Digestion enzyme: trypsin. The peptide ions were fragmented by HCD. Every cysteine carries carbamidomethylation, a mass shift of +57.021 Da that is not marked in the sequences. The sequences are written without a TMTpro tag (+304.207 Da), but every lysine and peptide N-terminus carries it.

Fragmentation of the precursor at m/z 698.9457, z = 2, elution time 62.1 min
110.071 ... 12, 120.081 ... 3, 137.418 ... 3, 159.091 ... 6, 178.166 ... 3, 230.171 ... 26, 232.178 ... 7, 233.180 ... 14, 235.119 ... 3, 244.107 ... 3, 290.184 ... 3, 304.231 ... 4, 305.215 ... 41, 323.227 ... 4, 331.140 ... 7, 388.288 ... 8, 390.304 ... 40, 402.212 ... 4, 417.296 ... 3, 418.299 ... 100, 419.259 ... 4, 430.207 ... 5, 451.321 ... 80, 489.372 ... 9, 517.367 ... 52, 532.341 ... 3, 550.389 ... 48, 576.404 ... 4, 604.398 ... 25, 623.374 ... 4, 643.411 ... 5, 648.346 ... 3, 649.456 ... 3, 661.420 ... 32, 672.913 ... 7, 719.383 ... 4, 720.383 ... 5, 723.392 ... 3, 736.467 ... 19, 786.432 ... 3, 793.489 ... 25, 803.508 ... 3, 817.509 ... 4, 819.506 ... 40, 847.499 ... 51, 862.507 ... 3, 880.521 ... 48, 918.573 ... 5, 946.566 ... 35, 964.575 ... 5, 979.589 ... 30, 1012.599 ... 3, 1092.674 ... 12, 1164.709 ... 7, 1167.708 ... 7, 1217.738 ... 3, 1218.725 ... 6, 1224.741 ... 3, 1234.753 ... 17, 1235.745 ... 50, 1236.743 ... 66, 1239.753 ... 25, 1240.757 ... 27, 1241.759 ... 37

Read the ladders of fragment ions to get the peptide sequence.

The precursor at m/z 698.9457, charge 2+, has a neutral mass of 1395.877 Da.

The y ions, taken from the C-terminus, build up from water plus a proton (19.018):
y1 451.321: +432.303 = K(+304.21)
y2 550.389: +99.068 = V
y3 736.467: +186.078 = W
y4 793.489: +57.022 = G
y5 880.521: +87.032 = S
y6 979.589: +99.068 = V
Subtracting the last y ion from MH+: 417.30 = L/I with the terminal +304.21

b ladder, read from the N-terminal end, beginning with a proton (1.007):
b1 418.299: +417.292 = L/I with the terminal +304.21
b2 517.367: +99.068 = V
b3 604.398: +87.031 = S
b4 661.420: +57.022 = G
b5 847.499: +186.079 = W
b6 946.566: +99.067 = V
From the final b ion to the full peptide (MH+, water subtracted): 432.31 = K(+304.21)

The peptide LVSGWVK is the match, with a theoretical mass of 1395.874 Da. Telling L from I takes more than these masses.

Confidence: very high, 99%
Fragment annotation: 451.321 (y(1) +K); 550.389 (y(2) +V); 736.467 (y(3) +W); 793.489 (y(4) +G); 880.521 (y(5) +S); 979.589 (y(6) +V); 418.299 (b(1) +L); 517.367 (b(2) +V); 604.398 (b(3) +S); 661.420 (b(4) +G); 847.499 (b(5) +W); 946.566 (b(6) +V); 862.507 (y(5)-H2O); 643.411 (b(4)-H2O); 390.304 (a(1)); 489.372 (a(2)); 576.404 (a(3)); 819.506 (a(5)); 918.573 (a(6)); 244.107 (GW internal); 331.140 (SGW internal); 430.207 (VSGW internal); 159.091 (imm W); 305.215 (intact tag)